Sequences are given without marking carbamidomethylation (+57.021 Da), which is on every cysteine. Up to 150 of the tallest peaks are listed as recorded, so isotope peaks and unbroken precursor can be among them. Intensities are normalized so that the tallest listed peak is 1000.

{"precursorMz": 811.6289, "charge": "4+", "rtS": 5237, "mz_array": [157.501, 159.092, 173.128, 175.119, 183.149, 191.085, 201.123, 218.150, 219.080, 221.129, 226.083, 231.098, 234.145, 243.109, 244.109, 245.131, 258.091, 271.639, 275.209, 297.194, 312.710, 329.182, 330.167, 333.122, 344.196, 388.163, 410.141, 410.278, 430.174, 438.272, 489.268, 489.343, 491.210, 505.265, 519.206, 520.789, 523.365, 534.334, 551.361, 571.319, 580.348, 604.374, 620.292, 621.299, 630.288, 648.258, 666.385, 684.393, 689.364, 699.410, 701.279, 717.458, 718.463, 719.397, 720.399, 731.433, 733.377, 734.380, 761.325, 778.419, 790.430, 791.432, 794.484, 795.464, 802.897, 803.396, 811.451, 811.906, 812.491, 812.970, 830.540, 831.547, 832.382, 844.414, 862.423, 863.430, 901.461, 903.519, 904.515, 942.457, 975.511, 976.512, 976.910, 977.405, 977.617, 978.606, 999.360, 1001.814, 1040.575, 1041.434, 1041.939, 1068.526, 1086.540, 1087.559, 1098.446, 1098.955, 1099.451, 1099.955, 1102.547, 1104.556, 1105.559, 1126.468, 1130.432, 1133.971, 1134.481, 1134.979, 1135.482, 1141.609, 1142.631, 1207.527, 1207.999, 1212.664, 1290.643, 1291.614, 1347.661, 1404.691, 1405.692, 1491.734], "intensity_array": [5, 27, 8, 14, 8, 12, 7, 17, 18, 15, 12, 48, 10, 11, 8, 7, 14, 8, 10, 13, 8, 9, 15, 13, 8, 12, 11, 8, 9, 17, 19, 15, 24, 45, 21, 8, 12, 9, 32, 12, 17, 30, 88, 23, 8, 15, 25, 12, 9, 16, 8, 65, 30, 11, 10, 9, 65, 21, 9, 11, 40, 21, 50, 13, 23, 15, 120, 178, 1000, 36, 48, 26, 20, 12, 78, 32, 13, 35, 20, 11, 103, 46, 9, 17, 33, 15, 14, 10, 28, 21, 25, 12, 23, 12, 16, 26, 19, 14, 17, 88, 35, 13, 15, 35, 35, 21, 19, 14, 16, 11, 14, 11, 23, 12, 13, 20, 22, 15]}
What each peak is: 275.21: y2 +KK, 489.34: y4 +TL, 604.37: y5 +D, 717.46: y6 +L, 830.54: y7 +I, 977.62: y8 +F, 243.11: b2 +NQ, 999.36: b9, 1130.43: b10 +M, 976.91: b17^2, 1041.43: b18^2 +E, 1098.45: b19^2 +N, 1133.97: b20^2 +A, 1207.53: b21^2 +F, 226.08: b2-NH3, 718.46: y6+i, 831.55: y7+i, 977.41: b17^2+i, 1041.94: b18^2+i, 1098.96: b19^2+i, 1099.45: b19^2+2i, 1099.96: b19^2+3i, 1134.48: b20^2+i, 1134.98: b20^2+2i, 1135.48: b20^2+3i
Possible peptides: {"NQCTDHGADMISIHNEEENAFILDTLKK": "90%"}
Mods: only the fixed ones; Chemical formula: C136H215N39O49S2; Calculated monoisotopic mass: 3242.4972 Da; Precursor mass error: -3.3 ppm; Bond coverage: 12 of 27; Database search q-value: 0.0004; Observed mass: 3242.486 Da; Order not shown by the fragments: N1-Q2, C3-D9, I11-E17, T25-L26

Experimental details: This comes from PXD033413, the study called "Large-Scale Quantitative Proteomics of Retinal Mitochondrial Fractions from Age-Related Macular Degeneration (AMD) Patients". The sample analysed here came from Homo sapiens. Sample conditions: material: retinal pigment epithelium, organelle-enriched fraction; clinical group: no AMD (Minnesota Grading System stage 1). Protein digestion was performed with trypsin. Note that the instrument was Orbitrap Fusion Lumos.